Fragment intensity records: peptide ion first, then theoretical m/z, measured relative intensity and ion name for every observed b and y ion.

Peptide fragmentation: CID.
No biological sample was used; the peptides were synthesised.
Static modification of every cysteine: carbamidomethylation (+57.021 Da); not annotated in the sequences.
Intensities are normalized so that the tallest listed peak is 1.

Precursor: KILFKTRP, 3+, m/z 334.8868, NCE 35
{116.071, 0.059}(y1) {178.139, 0.118}(b3^2) {187.113, 0.088}(y3^2) {242.186, 0.029}(b2) {251.673, 0.059}(b4^2)
{272.172, 0.059}(y2) {315.721, 0.029}(b5^2) {324.695, 0.118}(y5^2) {355.270, 0.088}(b3) {373.219, 0.647}(y3)
{381.237, 0.323}(y6^2) {437.779, 1.000}(y7^2) {444.295, 0.118}(b7^2) {501.314, 0.088}(y4) {502.339, 0.059}(b4)
{648.383, 0.059}(y5)

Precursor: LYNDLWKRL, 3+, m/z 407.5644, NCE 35
{277.155, 0.080}(b2) {301.692, 0.010}(y4^2) {358.234, 0.090}(y5^2) {416.298, 0.030}(y3) {472.769, 0.930}(y7^2)
{506.225, 0.030}(b4) {545.296, 0.010}(b8^2) {554.301, 1.000}(y8^2) {602.377, 0.020}(y4)

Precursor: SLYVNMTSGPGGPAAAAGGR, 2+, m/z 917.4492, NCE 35
{289.162, 0.061}(y3) {360.199, 0.122}(y4) {364.187, 0.061}(b3) {392.707, 0.031}(y10^2) {431.236, 0.163}(y5)
{463.255, 0.051}(b4) {469.744, 0.031}(y12^2) {502.273, 0.163}(y6) {513.260, 0.020}(y13^2) {563.784, 0.031}(y14^2)
{573.310, 0.031}(y7) {577.298, 0.041}(b5) {629.304, 0.061}(y15^2) {670.363, 0.357}(y8) {686.325, 0.102}(y16^2)
{708.339, 0.163}(b6) {727.385, 0.337}(y9) {735.860, 0.133}(y17^2) {784.406, 0.133}(y10) {809.386, 0.224}(b7)
{817.391, 0.286}(y18^2) {873.933, 0.194}(y19^2) {881.459, 1.000}(y11) {896.418, 0.235}(b8) {938.480, 0.806}(y12)
{953.440, 0.133}(b9) {1025.512, 0.592}(y13) {1050.492, 0.051}(b10) {1107.514, 0.092}(b11) {1126.560, 0.602}(y14)
{1164.535, 0.153}(b12) {1257.600, 0.184}(y15) {1261.588, 0.031}(b13) {1332.625, 0.082}(b14) {1371.643, 0.235}(y16)
{1403.662, 0.122}(b15) {1470.712, 0.020}(y17) {1474.699, 0.122}(b16) {1545.737, 0.112}(b17) {1602.758, 0.031}(b18)
{1659.780, 0.051}(b19)

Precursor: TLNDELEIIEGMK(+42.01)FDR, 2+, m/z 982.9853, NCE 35
{290.146, 0.020}(y2) {437.214, 0.190}(y3) {444.209, 0.020}(b4) {573.251, 0.020}(b5) {607.320, 0.370}(y4)
{640.321, 0.010}(y10^2) {686.336, 0.050}(b6) {696.863, 0.010}(y11^2) {738.360, 0.180}(y5) {795.382, 1.000}(y6)
{815.378, 0.140}(b7) {818.898, 0.010}(y13^2) {838.416, 0.010}(b14^2) {875.919, 0.040}(y14^2) {895.930, 0.020}(b15^2)
{924.424, 0.920}(y7) {928.462, 0.290}(b8) {1037.508, 0.850}(y8) {1041.546, 0.220}(b9) {1150.593, 0.440}(y9)
{1170.589, 0.320}(b10) {1227.610, 0.120}(b11) {1279.635, 0.320}(y10) {1358.651, 0.160}(b12) {1392.719, 0.120}(y11)
{1521.762, 0.040}(y12) {1528.756, 0.130}(b13) {1636.789, 0.020}(y13) {1675.825, 0.050}(b14) {1750.832, 0.010}(y14)
{1790.852, 0.030}(b15)

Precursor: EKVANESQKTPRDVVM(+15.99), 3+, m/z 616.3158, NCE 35
{265.122, 0.034}(y2) {357.213, 0.051}(b3) {364.190, 0.034}(y3) {417.213, 0.034}(y7^2) {481.260, 0.034}(y8^2)
{507.764, 0.034}(b9^2) {558.288, 0.085}(b10^2) {588.806, 0.695}(y10^2) {653.327, 0.102}(y11^2) {710.348, 0.186}(y12^2)
{732.371, 0.288}(y6) {742.379, 0.034}(b13^2) {745.867, 0.559}(y13^2) {791.913, 0.051}(b14^2) {795.401, 1.000}(y14^2)
{833.419, 0.424}(y7) {841.447, 0.542}(b15^2) {961.514, 0.017}(y8)

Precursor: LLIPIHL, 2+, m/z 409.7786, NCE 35
{227.175, 0.550}(b2) {296.694, 0.070}(y5^2) {340.259, 0.210}(b3) {344.231, 0.030}(b6^2) {479.298, 0.450}(y4)
{592.382, 1.000}(y5) {705.466, 0.030}(y6)

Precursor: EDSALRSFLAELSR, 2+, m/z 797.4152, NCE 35
{375.235, 0.050}(y3) {504.278, 0.010}(y4) {575.315, 0.030}(y5) {666.843, 0.050}(b12^2) {672.331, 0.020}(b6)
{675.380, 1.000}(y12^2) {688.399, 0.020}(y6) {732.894, 0.130}(y13^2) {835.467, 0.020}(y7) {922.499, 0.090}(y8)
{1019.516, 0.020}(b9) {1090.553, 0.020}(b10) {1219.595, 0.070}(b11) {1332.679, 0.020}(b12) {1419.711, 0.020}(b13)